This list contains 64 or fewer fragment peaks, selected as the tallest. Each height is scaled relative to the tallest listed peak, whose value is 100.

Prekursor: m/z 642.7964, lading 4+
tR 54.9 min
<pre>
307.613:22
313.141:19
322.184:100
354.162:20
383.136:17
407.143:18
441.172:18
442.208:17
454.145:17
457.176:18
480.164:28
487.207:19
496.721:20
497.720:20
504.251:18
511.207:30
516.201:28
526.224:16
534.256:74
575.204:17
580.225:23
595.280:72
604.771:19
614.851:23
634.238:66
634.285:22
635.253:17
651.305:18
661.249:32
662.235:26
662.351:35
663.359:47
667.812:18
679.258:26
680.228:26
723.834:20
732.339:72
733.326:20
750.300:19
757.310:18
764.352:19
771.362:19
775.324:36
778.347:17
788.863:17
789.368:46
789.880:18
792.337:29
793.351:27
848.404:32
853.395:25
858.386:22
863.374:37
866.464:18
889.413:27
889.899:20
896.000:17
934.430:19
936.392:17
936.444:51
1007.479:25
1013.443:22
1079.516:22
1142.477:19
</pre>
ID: YSNDGAALAELEEQAASADKPN(+0.98)FR, probability 90%
Mods: deamidation on N22 | Formula: C109H166N30O42 | Monoisotopic mass: 2567.1776 Da | Error: -8.2 ppm | Intensity explained: 38% | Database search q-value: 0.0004 | Measured neutral mass: 2567.156 Da | Order not shown by the fragments: Y1-D4, G5-A7, E13-S17, A18-D19, P21-N22, F23-R24
Explained peaks: y2 322.184; b4 480.164; y4 534.256; b7-18 661.249; b7-17 662.235; y5 662.351; y12^2 667.812; b7 679.258; y13^2 732.339; b8-17 775.324; y14^2 788.863; b8 792.337; y7 848.404; y15^2 853.395; b9 863.374; y17-18^2 936.444; y19-18^2 1007.479

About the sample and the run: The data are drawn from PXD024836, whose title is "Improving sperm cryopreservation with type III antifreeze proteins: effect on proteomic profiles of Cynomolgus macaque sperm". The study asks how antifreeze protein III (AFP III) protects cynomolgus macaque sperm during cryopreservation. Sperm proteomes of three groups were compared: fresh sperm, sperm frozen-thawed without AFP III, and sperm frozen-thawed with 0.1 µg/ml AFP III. Recorded for this sample: organism: Macaca fascicularis; material: sperm. The peptides result from digestion with trypsin. Run on timsTOF Pro.